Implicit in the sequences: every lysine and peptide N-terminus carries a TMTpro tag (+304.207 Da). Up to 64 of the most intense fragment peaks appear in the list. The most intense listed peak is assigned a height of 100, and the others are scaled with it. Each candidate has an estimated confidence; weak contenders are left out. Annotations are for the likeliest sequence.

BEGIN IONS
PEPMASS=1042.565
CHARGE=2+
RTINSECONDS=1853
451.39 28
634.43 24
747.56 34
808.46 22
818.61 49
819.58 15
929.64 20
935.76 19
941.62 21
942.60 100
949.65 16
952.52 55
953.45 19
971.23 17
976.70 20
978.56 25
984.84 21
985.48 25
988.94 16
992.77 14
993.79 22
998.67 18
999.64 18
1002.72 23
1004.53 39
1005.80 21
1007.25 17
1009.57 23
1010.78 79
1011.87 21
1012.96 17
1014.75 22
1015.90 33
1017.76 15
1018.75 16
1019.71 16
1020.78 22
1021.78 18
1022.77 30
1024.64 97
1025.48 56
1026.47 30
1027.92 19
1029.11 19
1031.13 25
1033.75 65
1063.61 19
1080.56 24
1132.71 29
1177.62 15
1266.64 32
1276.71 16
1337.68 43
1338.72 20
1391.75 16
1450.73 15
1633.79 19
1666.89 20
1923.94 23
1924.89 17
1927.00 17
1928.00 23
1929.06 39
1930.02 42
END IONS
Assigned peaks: y1 451.39, b3 634.43, b4 747.56, y5 808.46, b5 818.61, b5 iso1 819.58, y7 952.52, y7 iso1 953.45, a6 976.70, b6 1004.53, p-H2O^2+ 1033.75, y8-NH3 1063.61, y8 1080.56, b7 1132.71, y9 1266.64, b9 1276.71, y10 1337.68, y10 iso1 1338.72, y11 1450.73, b13 1633.79, y13 1666.89
Candidate: LSEIAWQGSGGNEK
ID confidence: 0.99
Also possible: nothing close
Modified residues: only the fixed ones; Formula: C79[13C]14H148N20[15N]4O29; Calculated monoisotopic mass: 2083.1195 Da; Intensity explained: 34%; Cleavages seen: 8 of 13; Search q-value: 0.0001; Organism: Homo sapiens; Residues whose order the peaks leave open: S2-E3, G8-S9, G10-E13

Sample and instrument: The biological source of the sample is Homo sapiens. Trypsin digestion with RapiGest, TMTpro 16plex labelling, C18 SPE, Accucore150 column 180 min gradient, Orbitrap Fusion Lumos, MS3 TMT with real-time search. enzyme=trypsin. The spectra come from Orbitrap Fusion Lumos, and fragmentation was by CID. Fragments were measured at unit resolution, so match them within 0.5 m/z.